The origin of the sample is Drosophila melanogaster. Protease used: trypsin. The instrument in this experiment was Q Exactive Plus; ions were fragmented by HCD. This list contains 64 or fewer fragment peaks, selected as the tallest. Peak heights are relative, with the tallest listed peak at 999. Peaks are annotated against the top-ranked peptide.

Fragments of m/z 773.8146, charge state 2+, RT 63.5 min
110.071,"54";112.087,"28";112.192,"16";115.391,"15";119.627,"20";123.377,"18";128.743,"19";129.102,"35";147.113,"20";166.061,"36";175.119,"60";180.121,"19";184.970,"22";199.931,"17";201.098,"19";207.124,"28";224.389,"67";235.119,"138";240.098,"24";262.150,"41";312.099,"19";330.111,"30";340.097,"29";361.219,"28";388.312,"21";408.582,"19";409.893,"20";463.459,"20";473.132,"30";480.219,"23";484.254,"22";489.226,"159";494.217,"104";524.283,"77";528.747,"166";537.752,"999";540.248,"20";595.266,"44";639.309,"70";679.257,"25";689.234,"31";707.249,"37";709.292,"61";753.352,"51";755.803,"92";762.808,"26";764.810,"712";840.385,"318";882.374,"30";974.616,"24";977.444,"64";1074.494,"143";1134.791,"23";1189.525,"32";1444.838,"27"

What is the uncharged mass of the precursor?
M = (m/z − 1.00728) × 2 = 1545.615 Da.

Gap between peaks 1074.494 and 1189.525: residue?
Measured gap 115.031 versus residue mass 115.027: a match to aspartate (D).

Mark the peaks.
175.119 (y1), 262.150 (y2), 361.219 (y3), 524.283 (y4), 639.309 (y5), 753.352 (y6), 840.385 (y7), 977.444 (y8), 489.226 (y8 2+), 1074.494 (y9), 537.752 (y9 2+), 1189.525 (y10), 595.266 (y10 2+), 709.292 (y11 2+), 473.132 (b3), 707.249 (b5), 480.219 (y8-H2O 2+), 528.747 (y9-H2O 2+), 340.097 (b2-H2O), 689.234 (b5-H2O), 330.111 (a2), 764.810 (precursor-H2O 2+), 207.124 (PH-CO internal), 235.119 (PH internal), 110.071 (H immonium), 112.087 (R-NH3 immonium)

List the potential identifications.
EC(nem)DPHSNDYVSR, 99%

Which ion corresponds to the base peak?
The peak at m/z 537.752 is assigned to y9 2+, which represents the last 9 residues (PHSNDYVSR), charge 2+.